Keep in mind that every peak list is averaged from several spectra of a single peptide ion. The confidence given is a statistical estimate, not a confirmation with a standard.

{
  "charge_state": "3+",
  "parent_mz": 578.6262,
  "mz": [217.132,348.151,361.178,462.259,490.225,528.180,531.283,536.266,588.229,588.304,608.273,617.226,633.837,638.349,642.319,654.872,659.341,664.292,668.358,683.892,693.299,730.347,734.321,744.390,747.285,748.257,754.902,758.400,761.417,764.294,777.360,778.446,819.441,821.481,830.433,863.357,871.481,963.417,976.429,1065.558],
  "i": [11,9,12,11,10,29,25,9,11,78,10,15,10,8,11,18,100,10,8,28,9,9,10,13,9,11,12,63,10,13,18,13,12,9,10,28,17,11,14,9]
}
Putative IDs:
1. EAC[Carbamidomethyl]NAAFVLVAGGLGER: 99%
PTMs: carbamidomethylation on C3; Molecular formula: C74H120N22O24S; Explained intensity: 56%; Backbone bonds with an ion: 8 of 16
Ions assigned: 659.341 [y7]; 588.304 [y6]; 758.400 [y8]; 528.180 [b5-H2O]; 863.357 [b8]; 531.283 [y5]; 871.481 [y9]; 617.226 [b6]; 976.429 [b9]; 764.294 [b7]; 361.178 [y3]; 642.319 [y7-NH3]

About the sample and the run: This one is from Zea mays. Acquired with CID fragmentation.